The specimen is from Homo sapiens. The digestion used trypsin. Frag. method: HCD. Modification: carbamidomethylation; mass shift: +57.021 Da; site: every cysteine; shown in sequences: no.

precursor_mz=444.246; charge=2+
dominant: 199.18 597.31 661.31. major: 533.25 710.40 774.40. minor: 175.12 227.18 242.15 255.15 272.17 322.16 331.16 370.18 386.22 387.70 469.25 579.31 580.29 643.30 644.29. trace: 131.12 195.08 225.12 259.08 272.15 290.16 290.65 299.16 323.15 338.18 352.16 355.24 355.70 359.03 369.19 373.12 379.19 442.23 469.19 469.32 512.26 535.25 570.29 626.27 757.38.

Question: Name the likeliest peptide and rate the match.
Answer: ILQM(+15.99)NPR
Probability correct: 99%
Other possibilities: none

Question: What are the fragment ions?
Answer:
175.12  y1
199.18  a2
227.18  b2
242.15  int LQ
255.15  y2-NH3
272.17  y2
299.16  y5-CH4SO++
331.16  y5++
355.24  b3
355.70  y6-CH4SO++
369.19  y3-NH3
379.19  y6-NH3++
386.22  y3
387.70  y6++
469.25  y4-CH4SO
533.25  y4
597.31  y5-CH4SO
644.29  y5-NH3
661.31  y5
710.40  y6-CH4SO
757.38  y6-NH3
774.40  y6

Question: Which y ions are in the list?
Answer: y1, y2, y3, y4, y5 and y6.

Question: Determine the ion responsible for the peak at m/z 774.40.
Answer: Ion: y6. m/z: 774.40. Corresponds to the last 6 residues (LQMNPR), charge 1+.